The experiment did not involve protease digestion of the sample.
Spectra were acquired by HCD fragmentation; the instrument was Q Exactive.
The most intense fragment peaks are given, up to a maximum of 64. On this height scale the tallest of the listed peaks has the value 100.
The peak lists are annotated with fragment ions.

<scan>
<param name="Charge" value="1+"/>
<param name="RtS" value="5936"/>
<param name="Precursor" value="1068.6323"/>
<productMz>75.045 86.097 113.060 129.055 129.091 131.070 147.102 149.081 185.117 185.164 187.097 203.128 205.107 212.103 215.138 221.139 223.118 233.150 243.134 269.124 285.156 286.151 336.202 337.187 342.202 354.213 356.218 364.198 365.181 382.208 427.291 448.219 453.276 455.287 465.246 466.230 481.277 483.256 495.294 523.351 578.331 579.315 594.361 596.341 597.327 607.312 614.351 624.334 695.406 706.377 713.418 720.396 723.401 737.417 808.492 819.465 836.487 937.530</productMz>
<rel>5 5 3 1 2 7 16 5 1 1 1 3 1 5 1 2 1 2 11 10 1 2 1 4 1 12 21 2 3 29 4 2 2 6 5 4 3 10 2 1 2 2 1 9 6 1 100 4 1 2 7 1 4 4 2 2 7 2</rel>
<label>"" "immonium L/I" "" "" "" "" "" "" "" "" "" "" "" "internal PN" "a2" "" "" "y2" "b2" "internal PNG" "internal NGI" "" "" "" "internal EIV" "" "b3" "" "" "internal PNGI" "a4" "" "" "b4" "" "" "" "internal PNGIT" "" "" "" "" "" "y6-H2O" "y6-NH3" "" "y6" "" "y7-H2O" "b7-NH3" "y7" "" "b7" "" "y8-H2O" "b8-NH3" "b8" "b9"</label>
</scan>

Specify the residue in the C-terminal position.
The residue is leucine or isoleucine (L/I).

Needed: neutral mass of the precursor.
First m/z − 1.00728, then × 1: 1067.625 Da.

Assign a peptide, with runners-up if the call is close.
1. LEIVPNGITL [near certain]

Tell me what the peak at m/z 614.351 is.
The ion y6 gives the peak at m/z 614.351; it corresponds to the last 6 residues (PNGITL), charge 1+.

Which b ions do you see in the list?
b2, b3, b4, b7, b8 and b9.